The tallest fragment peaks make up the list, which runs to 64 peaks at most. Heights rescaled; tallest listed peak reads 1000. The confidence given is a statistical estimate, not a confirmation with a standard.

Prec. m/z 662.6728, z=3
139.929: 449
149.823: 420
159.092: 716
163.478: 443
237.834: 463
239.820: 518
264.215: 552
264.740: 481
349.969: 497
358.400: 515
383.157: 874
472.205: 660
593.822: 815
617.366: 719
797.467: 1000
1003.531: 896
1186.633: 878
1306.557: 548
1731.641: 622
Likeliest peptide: [Acetyl]-AADTAVAASPEETLESLLR, possible
Precursor neutral mass: 1984.997 Da
What each peak is:
139.929: 449 ?
149.823: 420 ?
159.092: 716 ?
163.478: 443 ?
237.834: 463 ?
239.820: 518 ?
264.215: 552 ?
264.740: 481 ?
349.969: 497 ?
358.400: 515 ?
383.157: 874 b4-H2O+
472.205: 660 b5+
593.822: 815 y10++
617.366: 719 y5+
797.467: 1000 ?
1003.531: 896 ?
1186.633: 878 y10+
1306.557: 548 ?
1731.641: 622 ?

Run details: The study covers Spodoptera frugiperda and Trichoplusia ni. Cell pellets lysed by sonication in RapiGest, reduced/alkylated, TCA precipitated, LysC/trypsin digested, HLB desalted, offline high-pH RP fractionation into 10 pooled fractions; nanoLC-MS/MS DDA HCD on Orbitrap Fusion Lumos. Sample details: strain: High Five; material: cells; extract: tryptic peptides, high pH reversed-phase prefractionated; method: MaxQuant Andromeda peak list, HCD FTMS. Digestion: trypsin. These are deconvoluted peaks, so an ion of higher charge, the precursor included, can appear at its 1+ m/z.